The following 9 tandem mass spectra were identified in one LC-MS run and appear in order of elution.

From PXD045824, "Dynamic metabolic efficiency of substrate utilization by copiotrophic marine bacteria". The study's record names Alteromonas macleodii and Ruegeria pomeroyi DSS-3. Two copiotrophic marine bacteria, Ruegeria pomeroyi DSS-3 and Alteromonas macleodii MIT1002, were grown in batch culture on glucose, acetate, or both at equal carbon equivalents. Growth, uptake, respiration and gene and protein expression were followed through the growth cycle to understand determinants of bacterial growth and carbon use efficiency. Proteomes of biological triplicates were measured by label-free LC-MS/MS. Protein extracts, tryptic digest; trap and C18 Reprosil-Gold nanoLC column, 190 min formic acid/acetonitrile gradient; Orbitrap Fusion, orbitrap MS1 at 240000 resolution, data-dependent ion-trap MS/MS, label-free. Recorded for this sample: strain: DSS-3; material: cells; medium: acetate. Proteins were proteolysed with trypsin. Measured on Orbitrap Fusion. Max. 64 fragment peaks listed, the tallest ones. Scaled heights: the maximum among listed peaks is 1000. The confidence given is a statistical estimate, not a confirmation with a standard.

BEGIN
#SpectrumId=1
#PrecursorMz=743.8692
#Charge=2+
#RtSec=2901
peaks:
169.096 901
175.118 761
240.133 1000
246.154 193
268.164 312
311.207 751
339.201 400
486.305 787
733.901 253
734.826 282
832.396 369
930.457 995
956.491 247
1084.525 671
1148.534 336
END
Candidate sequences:
1. APAVAM(ox)GGGSGEPITR (confidence 0.90)
Share of listed intensity explained: 76%
Bonds covered: 6 of 15
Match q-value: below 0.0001
Protein match: TRAP transporter, DctM subunit, putative (SPO2571, Q5LQC1)
Observed mass: 1485.724 Da
Ions assigned: b2 at 169.096, y1 at 175.118, b3 at 240.133, int PAV at 268.164, a4 at 311.207, b4 at 339.201, y4 at 486.305, y10 at 930.457, y12 at 1148.534

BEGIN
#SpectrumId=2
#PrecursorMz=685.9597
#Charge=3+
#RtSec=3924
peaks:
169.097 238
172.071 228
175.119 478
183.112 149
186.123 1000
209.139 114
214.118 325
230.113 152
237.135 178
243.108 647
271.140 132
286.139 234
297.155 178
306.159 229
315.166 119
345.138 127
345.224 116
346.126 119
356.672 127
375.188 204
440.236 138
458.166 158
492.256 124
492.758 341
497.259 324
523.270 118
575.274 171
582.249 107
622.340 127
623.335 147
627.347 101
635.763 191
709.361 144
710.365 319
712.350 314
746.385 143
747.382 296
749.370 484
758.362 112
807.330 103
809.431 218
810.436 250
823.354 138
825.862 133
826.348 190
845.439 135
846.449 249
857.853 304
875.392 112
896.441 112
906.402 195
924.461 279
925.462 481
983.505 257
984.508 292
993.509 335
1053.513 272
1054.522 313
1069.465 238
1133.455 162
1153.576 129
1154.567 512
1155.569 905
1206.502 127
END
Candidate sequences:
1. GGQVTDEVHYM(ox)SATEEMR (confidence 0.90)
Share of listed intensity explained: 17%
Bonds covered: 8 of 17
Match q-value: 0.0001
Protein match: DNA-directed RNA polymerase subunit beta (rpoB, Q5LMQ5)
Observed mass: 2054.857 Da
Ions assigned: y1 at 175.119, b3 at 243.108, y2 at 306.159, y10^2+ at 635.763, y13^2+ at 807.330, y7 at 823.354, y14^2+ at 857.853, y8-CH4SO at 906.402, b10-NH3 at 1069.465, y9 at 1133.455
Likely also present: NGVDGVYDKDPALHDDAVR/3 at m/z 685.99, with b2 at 172.071, b3 at 271.140, y3 at 345.224, y5 at 575.274, y9 at 993.509

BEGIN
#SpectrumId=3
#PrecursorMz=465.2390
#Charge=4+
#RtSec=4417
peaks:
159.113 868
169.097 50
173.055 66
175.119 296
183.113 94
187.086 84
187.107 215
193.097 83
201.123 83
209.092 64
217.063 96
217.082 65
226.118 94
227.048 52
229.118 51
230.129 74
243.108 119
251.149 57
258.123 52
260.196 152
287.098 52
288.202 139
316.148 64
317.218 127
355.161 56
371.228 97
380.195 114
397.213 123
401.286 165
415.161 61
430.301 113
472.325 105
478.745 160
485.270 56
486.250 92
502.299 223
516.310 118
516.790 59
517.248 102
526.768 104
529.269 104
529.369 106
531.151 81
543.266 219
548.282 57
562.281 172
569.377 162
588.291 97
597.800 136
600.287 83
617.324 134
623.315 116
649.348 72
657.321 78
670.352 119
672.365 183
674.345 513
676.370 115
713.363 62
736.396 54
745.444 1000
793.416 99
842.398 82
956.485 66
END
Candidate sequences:
1. DKLEHLGYEVGDNQLK (confidence 0.99)
Share of listed intensity explained: 28%
Bonds covered: 10 of 15
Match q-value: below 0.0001
Protein match: 2-isopropylmalate synthase (leuA, Q5LWC0)
Observed mass: 1856.927 Da
Ions assigned: b2-H2O at 226.118, y2 at 260.196, int GDN at 287.098, y3-NH3 at 371.228, int LEH at 380.195, b7^2+ at 397.213, b8^2+ at 478.745, y4-NH3 at 485.270, b4 at 486.250, y4 at 502.299, b9^2+ at 543.266, y5 at 617.324, b5 at 623.315, y6-NH3 at 657.321, y6 at 674.345, b6 at 736.396, b7 at 793.416, b8 at 956.485

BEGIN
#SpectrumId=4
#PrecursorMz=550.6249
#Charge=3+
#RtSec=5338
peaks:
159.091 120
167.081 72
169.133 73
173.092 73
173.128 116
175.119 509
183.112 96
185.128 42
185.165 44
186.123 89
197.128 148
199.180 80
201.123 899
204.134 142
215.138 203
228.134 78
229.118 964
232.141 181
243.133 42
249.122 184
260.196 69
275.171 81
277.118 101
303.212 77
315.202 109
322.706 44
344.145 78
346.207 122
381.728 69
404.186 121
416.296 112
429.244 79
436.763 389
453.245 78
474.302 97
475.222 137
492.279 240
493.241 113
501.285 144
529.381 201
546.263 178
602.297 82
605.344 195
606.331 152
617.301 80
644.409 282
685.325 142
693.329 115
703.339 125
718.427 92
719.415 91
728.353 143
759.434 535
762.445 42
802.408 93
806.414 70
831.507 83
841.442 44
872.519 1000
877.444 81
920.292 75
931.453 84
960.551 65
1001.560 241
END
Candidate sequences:
1. KVQMDTVELLM(ox)AAGK (confidence 0.90)
Share of listed intensity explained: 13%
Bonds covered: 9 of 14
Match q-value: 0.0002
Protein match: Phasin, PhaP (phaP, Q5LTW7)
Observed mass: 1648.853 Da
Ions assigned: y2-H2O at 186.123, y2 at 204.134, y3 at 275.171, y4 at 346.207, y5-CH4SO at 429.244, y5 at 493.241, b5 at 602.297, y6 at 606.331, b6-H2O at 685.325, b6 at 703.339, y7 at 719.415, b7 at 802.408, b8 at 931.453
Likely also present: VELDDLLKR/2 at m/z 550.82, with y1 at 175.119, b2 at 229.118, y2 at 303.212, y3 at 416.296, y4 at 529.381, y5 at 644.409, y6 at 759.434, y7 at 872.519, y8 at 1001.560

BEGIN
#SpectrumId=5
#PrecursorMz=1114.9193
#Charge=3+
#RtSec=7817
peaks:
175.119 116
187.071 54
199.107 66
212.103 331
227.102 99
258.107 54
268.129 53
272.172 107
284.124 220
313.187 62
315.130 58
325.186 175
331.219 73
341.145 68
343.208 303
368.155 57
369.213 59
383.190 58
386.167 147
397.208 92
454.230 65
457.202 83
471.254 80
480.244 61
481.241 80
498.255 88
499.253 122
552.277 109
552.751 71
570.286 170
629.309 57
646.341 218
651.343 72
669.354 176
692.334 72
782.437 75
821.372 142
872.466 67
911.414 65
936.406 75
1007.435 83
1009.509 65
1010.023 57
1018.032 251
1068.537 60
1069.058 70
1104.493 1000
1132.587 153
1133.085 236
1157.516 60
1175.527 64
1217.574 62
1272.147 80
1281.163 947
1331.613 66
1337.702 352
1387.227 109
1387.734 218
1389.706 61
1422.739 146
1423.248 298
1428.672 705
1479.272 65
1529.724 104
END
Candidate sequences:
1. AGEGAIAVLPAEGATPPPIGTEVIQELDWERR (confidence 0.90)
Share of listed intensity explained: 52%
Bonds covered: 12 of 31
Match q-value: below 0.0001
Protein match: Alanine--tRNA ligase (SPO1923, Q5LS47)
Observed mass: 3341.736 Da
Ions assigned: y1 at 175.119, int GE at 187.071, int TP at 199.107, b3 at 258.107, int GAIA at 313.187, b4 at 315.130, y2 at 331.219, b5-H2O at 368.155, int PIGT at 369.213, b5 at 386.167, a6 at 471.254, b6-H2O at 481.241, int PIGTE at 498.255, b6 at 499.253, b7-H2O at 552.277, b7 at 570.286, y4-NH3 at 629.309, y4 at 646.341, b8-H2O at 651.343, b8 at 669.354, b9 at 782.437, y17-NH3^2+ at 1009.509, y17^2+ at 1018.032, y20^2+ at 1132.587, y20^2+ M+1 at 1133.085, y23-H2O^2+ at 1272.147, y23^2+ at 1281.163, y24^2+ at 1337.702, y25^2+ at 1387.227, y25^2+ M+1 at 1387.734, y26^2+ at 1422.739, y26^2+ M+1 at 1423.248, y27^2+ at 1479.272
Likely also present: YTPSTTFETFPFPEGLTPNIPADEYADAPR/3 at m/z 1115.53, with y2 at 272.172, y3 at 343.208, y6 at 692.334, y7 at 821.372, y8 at 936.406, y9 at 1007.435, y10 at 1104.493, b10 at 1175.527, y11 at 1217.574, y12 at 1331.613, y13 at 1428.672, y14 at 1529.724

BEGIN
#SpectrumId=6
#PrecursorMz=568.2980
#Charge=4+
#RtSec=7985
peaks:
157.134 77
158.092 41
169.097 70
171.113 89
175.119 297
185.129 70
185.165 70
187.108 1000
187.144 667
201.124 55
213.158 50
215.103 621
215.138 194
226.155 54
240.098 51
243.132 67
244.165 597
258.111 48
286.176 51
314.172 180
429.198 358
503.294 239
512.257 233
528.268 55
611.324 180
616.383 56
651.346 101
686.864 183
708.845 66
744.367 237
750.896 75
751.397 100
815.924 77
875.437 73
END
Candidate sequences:
1. DVVDVLEQAGDRLDQIM(ox)IPK (confidence 0.90)
Share of listed intensity explained: 62%
Bonds covered: 8 of 19
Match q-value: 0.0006
Protein match: L-malyl-CoA/beta-methylmalyl-CoA lyase (mclA, Q5LMF5)
Observed mass: 2269.163 Da
Ions assigned: int VL-CO at 185.165, a2 at 187.108, int VL at 213.158, b2 at 215.103, int LE-CO at 215.138, y2-H2O at 226.155, int EQ-H2O at 240.098, int LE at 243.132, y2 at 244.165, int EQ at 258.111, a3 at 286.176, b3 at 314.172, b4 at 429.198, b5 at 528.268, y11^2+ at 651.346, y12^2+ at 686.864, y13^2+ at 750.896, y13^2+ M+1 at 751.397, b16-NH3^2+ at 875.437

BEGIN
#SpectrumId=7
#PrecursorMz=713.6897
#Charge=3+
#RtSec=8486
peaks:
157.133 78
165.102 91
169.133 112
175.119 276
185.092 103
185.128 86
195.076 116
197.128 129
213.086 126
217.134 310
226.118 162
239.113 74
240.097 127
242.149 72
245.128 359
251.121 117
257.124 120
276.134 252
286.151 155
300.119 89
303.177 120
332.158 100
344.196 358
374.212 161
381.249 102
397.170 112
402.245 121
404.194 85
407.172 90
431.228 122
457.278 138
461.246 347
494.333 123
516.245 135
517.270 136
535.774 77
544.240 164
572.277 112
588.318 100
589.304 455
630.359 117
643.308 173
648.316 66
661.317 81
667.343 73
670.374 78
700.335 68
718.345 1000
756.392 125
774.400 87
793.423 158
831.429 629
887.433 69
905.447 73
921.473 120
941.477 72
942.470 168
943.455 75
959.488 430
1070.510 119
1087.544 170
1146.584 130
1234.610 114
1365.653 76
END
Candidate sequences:
1. ETSPFVIMFQQIEQSAQR (confidence 0.99)
Share of listed intensity explained: 75%
Bonds covered: 12 of 17
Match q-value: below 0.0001
Protein match: Peptide/opine/nickel uptake family ABC transporter, periplasmic substrate-binding protein (SPO1543, Q5LT71)
Observed mass: 2138.047 Da
Ions assigned: y1 at 175.119, int SP at 185.092, b2-H2O at 213.086, int PF-CO at 217.134, int QI at 242.149, int PF at 245.128, int QQ at 257.124, int FQ at 276.134, y2-NH3 at 286.151, b3-H2O at 300.119, y2 at 303.177, int SPF at 332.158, int PFV at 344.196, y3 at 374.212, b4-H2O at 397.170, int FQQ at 404.194, int MFQ at 407.172, int SPFV at 431.228, int PFVI at 457.278, y4 at 461.246, b5-H2O at 544.240, y5-NH3 at 572.277, int PFVIM at 588.318, y5 at 589.304, b6-H2O at 643.308, b6 at 661.317, y6-H2O at 700.335, y6 at 718.345, b7-H2O at 756.392, b7 at 774.400, y7 at 831.429, b8-H2O at 887.433, b8 at 905.447, y8-H2O at 941.477, y8-NH3 at 942.470, y8 at 959.488, y9-NH3 at 1070.510, y9 at 1087.544, y10 at 1234.610, y11 at 1365.653

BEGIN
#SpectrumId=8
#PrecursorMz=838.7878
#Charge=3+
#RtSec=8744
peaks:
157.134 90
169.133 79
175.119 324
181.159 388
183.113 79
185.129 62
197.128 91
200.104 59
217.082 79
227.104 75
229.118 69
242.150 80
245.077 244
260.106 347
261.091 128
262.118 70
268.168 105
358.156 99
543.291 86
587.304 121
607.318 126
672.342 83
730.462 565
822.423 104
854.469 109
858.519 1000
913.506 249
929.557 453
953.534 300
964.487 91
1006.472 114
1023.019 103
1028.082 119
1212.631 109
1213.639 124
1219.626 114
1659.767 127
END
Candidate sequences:
1. IPSLSVGEAVMQMELAGAPVLVFR (confidence 0.90)
Share of listed intensity explained: 61%
Bonds covered: 7 of 23
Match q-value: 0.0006
Protein match: Ribosome hibernation promoting factor (hpf, Q5LWN3)
Observed mass: 2513.342 Da
Ions assigned: int LA-CO at 157.134, int PV-CO at 169.133, y1 at 175.119, int LA at 185.129, int PV at 197.128, int AGA at 200.104, int LAG at 242.150, int MQ at 260.106, int ME at 261.091, int APV at 268.168, y6 at 730.462, b9 at 854.469, y8 at 858.519, y9 at 929.557, b10 at 953.534, b12 at 1212.631, b12 M+1 at 1213.639

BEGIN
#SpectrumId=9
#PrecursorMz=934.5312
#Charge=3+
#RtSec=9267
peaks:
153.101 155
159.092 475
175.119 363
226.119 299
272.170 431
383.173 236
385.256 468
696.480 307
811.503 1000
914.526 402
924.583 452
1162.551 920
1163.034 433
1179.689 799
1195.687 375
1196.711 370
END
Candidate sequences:
1. LKPGQVVSLAWPAGMAAEALDVLVLPR (confidence 0.90)
Share of listed intensity explained: 66%
Bonds covered: 8 of 26
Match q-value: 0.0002
Protein match: Probable cytosol aminopeptidase (pepA, Q5LQN5)
Observed mass: 2800.572 Da
Ions assigned: imm. W at 159.092, y1 at 175.119, int PAG at 226.119, y2 at 272.170, y3 at 385.256, y6 at 696.480, y7 at 811.503, y8 at 924.583, b11 at 1179.689, y11 at 1195.687